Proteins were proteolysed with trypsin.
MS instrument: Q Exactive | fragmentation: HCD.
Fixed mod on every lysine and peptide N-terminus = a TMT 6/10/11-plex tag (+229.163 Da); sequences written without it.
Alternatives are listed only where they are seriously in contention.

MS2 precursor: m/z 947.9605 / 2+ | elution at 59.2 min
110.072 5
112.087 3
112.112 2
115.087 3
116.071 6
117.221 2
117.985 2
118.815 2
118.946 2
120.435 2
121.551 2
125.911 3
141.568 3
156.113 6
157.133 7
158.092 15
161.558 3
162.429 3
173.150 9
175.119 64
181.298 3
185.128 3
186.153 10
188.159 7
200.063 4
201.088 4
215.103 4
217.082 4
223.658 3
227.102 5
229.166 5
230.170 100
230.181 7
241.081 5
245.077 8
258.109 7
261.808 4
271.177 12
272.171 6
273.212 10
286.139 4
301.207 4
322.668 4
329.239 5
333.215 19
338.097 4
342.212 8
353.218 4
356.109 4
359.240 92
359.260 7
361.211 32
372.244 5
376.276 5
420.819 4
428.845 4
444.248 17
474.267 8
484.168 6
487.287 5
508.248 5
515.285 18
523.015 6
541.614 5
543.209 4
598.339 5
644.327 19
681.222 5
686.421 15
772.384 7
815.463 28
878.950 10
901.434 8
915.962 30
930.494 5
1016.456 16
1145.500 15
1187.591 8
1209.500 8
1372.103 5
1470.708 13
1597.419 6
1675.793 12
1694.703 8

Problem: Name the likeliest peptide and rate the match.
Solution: MM(ox)AEQEDEIVDALR
Confidence in the match: 0.95
Lower-ranked matches: none close

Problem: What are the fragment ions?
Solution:
- y_1, 175.119
- y_3, 359.240
- y_4, 474.267
- y_6, 686.421
- y_7, 815.463
- y_8, 930.494
- y_10, 1187.591
- b_1, 361.211
- b_2, 508.248
- b_8, 1209.500
- y_1-NH3, 158.092
- y_2-NH3, 271.177
- y_3-NH3, 342.212
- y_13-CH4SO, 1470.708
- b_2-CH4SO, 444.248
- b_3-CH4SO, 515.285
- b_4-CH4SO, 644.327
- b_5-CH4SO, 772.384
- b_6-CH4SO, 901.434
- b_7-CH4SO, 1016.456
- b_8-CH4SO, 1145.500
- a_1, 333.215
- precursor-CH4SO++, 915.962
- internal-VDA, 286.139
- imm R-NH3, 112.087
- whole tag, 230.170